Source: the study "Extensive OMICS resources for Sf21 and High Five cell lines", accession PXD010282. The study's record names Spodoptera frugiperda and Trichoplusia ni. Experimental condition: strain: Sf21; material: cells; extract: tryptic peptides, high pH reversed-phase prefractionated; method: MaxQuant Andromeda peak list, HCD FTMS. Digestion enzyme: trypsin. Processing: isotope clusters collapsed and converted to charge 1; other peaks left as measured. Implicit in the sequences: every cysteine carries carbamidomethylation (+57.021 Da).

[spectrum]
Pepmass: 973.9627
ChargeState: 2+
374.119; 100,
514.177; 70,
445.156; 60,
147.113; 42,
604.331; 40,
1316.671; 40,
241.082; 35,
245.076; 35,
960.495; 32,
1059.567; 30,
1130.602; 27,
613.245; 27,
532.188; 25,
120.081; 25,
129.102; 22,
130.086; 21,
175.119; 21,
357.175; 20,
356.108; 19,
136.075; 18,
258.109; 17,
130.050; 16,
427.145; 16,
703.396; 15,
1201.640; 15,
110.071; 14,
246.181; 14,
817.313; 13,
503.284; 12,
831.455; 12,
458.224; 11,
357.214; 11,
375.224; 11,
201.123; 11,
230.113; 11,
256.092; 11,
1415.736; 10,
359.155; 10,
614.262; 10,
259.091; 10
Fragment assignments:
mz,ion
129.10,y1-18
130.05,b1
130.09,y1-17
147.11,y1
201.12,VT internal
230.11,TQ internal
241.08,b2-18
245.08,ED internal
246.18,y2
258.11,EQ internal
259.09,b2
356.11,b3-18
357.18,VEQ internal
357.21,y3-18
359.16,TQE internal
374.12,b3
375.22,y3
427.15,b4-18
445.16,b4
458.22,EQVT internal
503.28,y4
514.18,b5-18
532.19,b5
604.33,y5
613.25,b6-18
703.40,y6
817.31,b8
831.46,y7
960.50,y8
1059.57,y9
1130.60,y10
1201.64,y11
1316.67,y12
1415.74,y13
Proposed peptides:
#1 [Acetyl]-SEDASVDAAVEQVTQEVK, 0.99
Mods: acetylation on the N-terminus
Chemical formula: C80H131N21O35
Calculated mass: 1945.9116 Da
Precursor mass error: -0.4 ppm
Matched intensity: 90%
Backbone bonds with an ion: 17 of 17
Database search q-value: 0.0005
Neutral mass: 1945.911 Da